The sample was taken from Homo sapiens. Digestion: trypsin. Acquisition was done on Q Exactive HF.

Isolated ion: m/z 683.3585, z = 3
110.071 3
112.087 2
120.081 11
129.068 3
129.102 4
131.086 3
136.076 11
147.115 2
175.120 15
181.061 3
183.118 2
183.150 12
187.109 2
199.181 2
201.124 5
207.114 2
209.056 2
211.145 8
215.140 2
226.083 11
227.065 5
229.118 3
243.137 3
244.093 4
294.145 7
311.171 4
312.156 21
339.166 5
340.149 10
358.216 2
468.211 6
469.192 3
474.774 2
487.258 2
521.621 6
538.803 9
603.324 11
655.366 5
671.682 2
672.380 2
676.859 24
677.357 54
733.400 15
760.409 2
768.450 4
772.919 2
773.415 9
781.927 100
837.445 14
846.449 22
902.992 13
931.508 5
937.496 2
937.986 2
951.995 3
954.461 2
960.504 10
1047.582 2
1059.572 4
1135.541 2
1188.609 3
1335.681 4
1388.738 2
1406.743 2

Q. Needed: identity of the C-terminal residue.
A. Arginine [R].

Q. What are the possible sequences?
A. QN[Deamidated]LEPLFEQYINNLRR (prob. 98%)

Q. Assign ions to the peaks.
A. 112.087: immonium R-NH3 | 120.081: immonium F | 136.076: immonium Y | 175.120: y1 | 183.150: internal PL-CO | 201.124: internal N[Deamidated]L-CO | 211.145: internal PL | 215.140: internal LE-CO | 226.083: b2-H2O | 227.065: b2-NH3 | 229.118: internal N[Deamidated]L | 243.137: internal LE | 244.093: b2 | 339.166: b3-H2O | 340.149: b3-NH3 | 358.216: internal PLF | 468.211: b4-H2O | 469.192: b4-NH3 | 474.774: y7²⁺ | 487.258: internal EPLF | 538.803: y8²⁺ | 603.324: y9²⁺ | 655.366: y5-NH3 | 676.859: y10²⁺ | 677.357: prec-H2O³⁺ | 733.400: y11²⁺ | 768.450: y6-NH3 | 772.919: y12-H2O²⁺ | 773.415: y12-NH3²⁺ | 781.927: y12²⁺ | 837.445: y13-H2O²⁺ | 846.449: y13²⁺ | 902.992: y14²⁺ | 931.508: y7-NH3 | 951.995: y15-NH3²⁺ | 954.461: b8-H2O | 960.504: y15²⁺ | 1059.572: y8-NH3 | 1188.609: y9-NH3 | 1335.681: y10-NH3

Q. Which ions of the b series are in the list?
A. b2.

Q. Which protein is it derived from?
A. Keratin, type II cytoskeletal 5 (KRT5, P13647), residues 213 to 228; it is shared, with other genes numbering 3.